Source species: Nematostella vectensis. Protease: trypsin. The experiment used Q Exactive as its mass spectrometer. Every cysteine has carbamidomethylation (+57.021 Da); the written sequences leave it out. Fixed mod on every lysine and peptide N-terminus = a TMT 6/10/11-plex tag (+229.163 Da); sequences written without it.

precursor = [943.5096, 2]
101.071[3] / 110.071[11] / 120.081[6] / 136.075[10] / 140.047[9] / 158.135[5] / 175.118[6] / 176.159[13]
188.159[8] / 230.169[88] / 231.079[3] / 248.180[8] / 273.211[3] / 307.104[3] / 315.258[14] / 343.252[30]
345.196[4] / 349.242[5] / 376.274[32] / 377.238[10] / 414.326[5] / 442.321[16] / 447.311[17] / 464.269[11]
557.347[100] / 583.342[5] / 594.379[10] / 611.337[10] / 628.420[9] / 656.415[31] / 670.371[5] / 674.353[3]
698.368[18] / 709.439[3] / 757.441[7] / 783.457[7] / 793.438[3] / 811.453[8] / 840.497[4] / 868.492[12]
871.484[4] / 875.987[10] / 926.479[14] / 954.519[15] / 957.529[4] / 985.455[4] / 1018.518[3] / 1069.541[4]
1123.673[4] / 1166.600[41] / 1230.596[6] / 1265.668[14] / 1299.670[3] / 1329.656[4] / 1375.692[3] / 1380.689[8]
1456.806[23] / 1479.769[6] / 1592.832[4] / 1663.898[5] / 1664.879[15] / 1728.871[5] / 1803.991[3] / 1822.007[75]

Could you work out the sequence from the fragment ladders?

Precursor m/z = 943.5096, charge = 2+, neutral mass = 1885.005 Da.

y ladder (C-terminus first), start = water + proton (19.018):
y1 376.274: +357.256 = K(+229.16)
y2 447.311: +71.037 = A
y3 594.379: +147.068 = F
y4 757.441: +163.062 = Y
y5 871.484: +114.043 = N
y6 1018.518: +147.034 = M(+15.99)
y8 1230.596: +212.078 = a gap that could be D + P
y9 1329.656: +99.060 = V
The last y ion falls 556.36 short of MH+, which corresponds to residues not identified by this step

We read the b series from the N-terminus, starting from a proton (1.007):
b1 343.252: +342.245 = L/I with the terminal +229.16
b2 442.321: +99.069 = V
b3 557.347: +115.026 = D
b4 656.415: +99.068 = V
b6 868.492: +212.077 = a gap that could be D + P

The steps fix LVDV[212.077 Da]M(ox)NYFAK, where a mass stands for residues that they leave open. Leu and Ile weigh the same, so both are written L.

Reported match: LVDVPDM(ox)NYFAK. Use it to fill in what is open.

PD weighs 212.080, for the gap of 212.077.
The whole peptide comes to 1885.006 Da, against 1885.005 measured.

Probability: 0.99
Fragment ions:
557.35	b3+
230.17	intact tag
1166.60	y8-CH4SO+
376.27	y1+
656.42	b4+
343.25	b1+
447.31	y2+
442.32	b2+
954.52	y6-CH4SO+
315.26	a1+
1265.67	y9-CH4SO+
868.49	b6+
136.08	Y immonium
594.38	y3+
628.42	a4+
1380.69	y10-CH4SO+
757.44	y4+
120.08	F immonium
1230.60	y8+
1479.77	y11-CH4SO+
414.33	a2+
871.48	y5+
840.50	a6+
1329.66	y9+
1069.54	y7-CH4SO+
1018.52	y6+